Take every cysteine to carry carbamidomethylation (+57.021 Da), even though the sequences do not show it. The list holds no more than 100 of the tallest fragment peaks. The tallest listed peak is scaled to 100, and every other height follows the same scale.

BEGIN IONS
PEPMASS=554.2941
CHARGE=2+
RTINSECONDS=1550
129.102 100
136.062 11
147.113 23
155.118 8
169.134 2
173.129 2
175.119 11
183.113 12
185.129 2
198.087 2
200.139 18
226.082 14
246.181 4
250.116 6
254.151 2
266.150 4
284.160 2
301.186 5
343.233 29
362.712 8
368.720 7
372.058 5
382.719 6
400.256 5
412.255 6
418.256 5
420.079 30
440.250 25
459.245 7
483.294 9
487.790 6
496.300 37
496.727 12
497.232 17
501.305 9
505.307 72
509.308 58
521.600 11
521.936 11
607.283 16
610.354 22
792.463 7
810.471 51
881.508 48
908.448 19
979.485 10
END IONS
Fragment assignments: 129.102 y1-H2O | 147.113 y1 | 183.113 b2-NH3 | 200.139 b2 | 246.181 y2 | 284.160 b3-NH3 | 301.186 b3 | 343.233 y3 | 382.719 b8-H3PO4^2 | 400.256 b4 | 412.255 y4-H3PO4 | 483.294 b5-H2O | 501.305 b5 | 505.307 prec-H3PO4^2 | 509.308 y5-H3PO4 | 607.283 y5 | 610.354 y6-H3PO4 | 810.471 y8-H3PO4 | 881.508 y9-H3PO4 | 908.448 y8 | 979.485 y9
Suggested sequence: KATVTPS[Phospho]PVK (very strong)
Mods: phosphorylation on S7; Calculated mass: 1106.5737 Da; Precursor error: -0.0 ppm; Explained intensity: 68%; Bond coverage: 8 of 9; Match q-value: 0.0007; From protein: Nuclear ubiquitous casein and cyclin-dependent kinase substrate 1 (NUCKS1, Q9H1E3); Location: 175-184; Termini: one end was not made by the enzyme; Order not fixed by the main ion series: P6-S7

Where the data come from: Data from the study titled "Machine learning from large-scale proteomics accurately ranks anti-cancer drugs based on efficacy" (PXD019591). The biological material was derived from Homo sapiens. Sample conditions: material: cancer cell line. For digestion, trypsin was used. The instrument was Q Exactive Plus.